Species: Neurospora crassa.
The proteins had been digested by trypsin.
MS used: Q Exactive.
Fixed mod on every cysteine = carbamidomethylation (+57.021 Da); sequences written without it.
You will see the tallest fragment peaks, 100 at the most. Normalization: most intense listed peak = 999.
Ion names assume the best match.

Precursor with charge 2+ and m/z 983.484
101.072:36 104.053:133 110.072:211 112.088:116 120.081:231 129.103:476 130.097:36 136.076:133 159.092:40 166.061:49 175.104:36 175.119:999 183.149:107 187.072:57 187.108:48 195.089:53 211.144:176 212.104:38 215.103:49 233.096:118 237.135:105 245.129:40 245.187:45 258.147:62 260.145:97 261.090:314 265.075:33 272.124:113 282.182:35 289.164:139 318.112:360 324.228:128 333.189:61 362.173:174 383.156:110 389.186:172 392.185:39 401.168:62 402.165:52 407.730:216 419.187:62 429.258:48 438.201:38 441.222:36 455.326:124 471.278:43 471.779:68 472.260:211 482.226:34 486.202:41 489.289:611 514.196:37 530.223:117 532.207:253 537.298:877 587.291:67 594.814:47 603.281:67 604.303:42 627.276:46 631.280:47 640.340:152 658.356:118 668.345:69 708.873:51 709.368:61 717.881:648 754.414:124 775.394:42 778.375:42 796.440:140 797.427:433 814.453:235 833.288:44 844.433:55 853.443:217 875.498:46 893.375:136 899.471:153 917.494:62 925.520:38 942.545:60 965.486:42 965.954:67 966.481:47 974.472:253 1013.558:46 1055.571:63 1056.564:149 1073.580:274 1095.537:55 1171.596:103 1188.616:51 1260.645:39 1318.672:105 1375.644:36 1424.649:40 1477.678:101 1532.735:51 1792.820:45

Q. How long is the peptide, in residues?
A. 17 amino acid residues.

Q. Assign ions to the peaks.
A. 104.053 = M immonium, 112.088 = R-NH3 immonium, 120.081 = F immonium, 175.119 = y1, 183.149 = PL-CO internal, 187.072 = EG internal, 187.108 = VD-CO internal, 211.144 = PL internal, 215.103 = VD internal, 233.096 = a2, 260.145 = MK internal, 261.090 = b2, 272.124 = GVD internal, 318.112 = b3, 362.173 = DVF internal, 401.168 = EGVD internal, 471.278 = y4-H2O, 471.779 = y8++, 472.260 = y4-NH3, 489.289 = y4, 514.196 = b5-H2O, 532.207 = b5, 537.298 = y9++, 587.291 = y5-NH3, 594.814 = y10++, 603.281 = a6, 631.280 = b6, 640.340 = PLDASR internal, 668.345 = y11++, 708.873 = y12-H2O++, 709.368 = y12-NH3++, 717.881 = y12++, 775.394 = y13++, 796.440 = y7-H2O, 797.427 = y7-NH3, 814.453 = y7, 844.433 = y15-H2O++, 853.443 = y15++, 893.375 = b8, 925.520 = y8-NH3, 942.545 = y8, 974.472 = precursor-H2O++, 1055.571 = y9-H2O, 1056.564 = y9-NH3, 1073.580 = y9, 1171.596 = y10-NH3, 1188.616 = y10, 1477.678 = b13

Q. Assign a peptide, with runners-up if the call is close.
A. MEGVDVFDMKPLDASRR
Match probability: 99%

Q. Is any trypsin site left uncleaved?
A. Missed cleavage count: 1; located after R16.